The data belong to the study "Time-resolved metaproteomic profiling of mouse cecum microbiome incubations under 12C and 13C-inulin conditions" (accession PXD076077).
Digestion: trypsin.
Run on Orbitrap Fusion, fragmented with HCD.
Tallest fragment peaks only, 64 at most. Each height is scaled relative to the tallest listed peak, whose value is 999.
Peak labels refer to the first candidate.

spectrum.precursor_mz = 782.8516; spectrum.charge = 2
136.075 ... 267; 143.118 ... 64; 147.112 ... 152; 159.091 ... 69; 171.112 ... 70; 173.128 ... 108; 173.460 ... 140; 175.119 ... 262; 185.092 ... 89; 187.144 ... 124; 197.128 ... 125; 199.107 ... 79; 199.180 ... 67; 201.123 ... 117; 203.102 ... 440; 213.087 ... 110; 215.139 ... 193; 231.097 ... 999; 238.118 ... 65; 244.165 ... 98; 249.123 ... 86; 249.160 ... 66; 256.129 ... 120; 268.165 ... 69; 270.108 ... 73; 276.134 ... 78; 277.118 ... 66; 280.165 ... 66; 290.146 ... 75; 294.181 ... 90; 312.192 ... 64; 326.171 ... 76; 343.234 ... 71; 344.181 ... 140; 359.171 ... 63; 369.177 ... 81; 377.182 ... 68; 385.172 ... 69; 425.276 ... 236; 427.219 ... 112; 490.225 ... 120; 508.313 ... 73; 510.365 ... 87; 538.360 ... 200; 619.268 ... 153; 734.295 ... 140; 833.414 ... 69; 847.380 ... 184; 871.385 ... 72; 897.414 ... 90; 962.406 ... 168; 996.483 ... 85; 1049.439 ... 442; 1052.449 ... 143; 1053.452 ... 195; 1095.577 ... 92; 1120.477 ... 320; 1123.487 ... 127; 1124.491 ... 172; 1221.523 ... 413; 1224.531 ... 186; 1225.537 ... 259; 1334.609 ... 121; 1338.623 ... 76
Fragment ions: y1 175.119, y2 290.146, y4 490.225, y5 619.268, y6 734.295, y7 847.380, y8 962.406, y9 1049.439, y10 1120.477, y11 1221.523, y12 1334.609, b2 231.097, b3 344.181, b2-H2O 213.087, b3-H2O 326.171, b4-H2O 427.219, a2 203.102, int. IT-CO 187.144, int. IT-H2O 197.128, int. IT 215.139
Candidate: TEITASDIDEAEDR - very high, 99%
Calculated mass: 1563.6900 Da | Mass error: -0.9 ppm | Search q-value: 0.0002 | Stretches of unproven order: T1-E2, A11-E12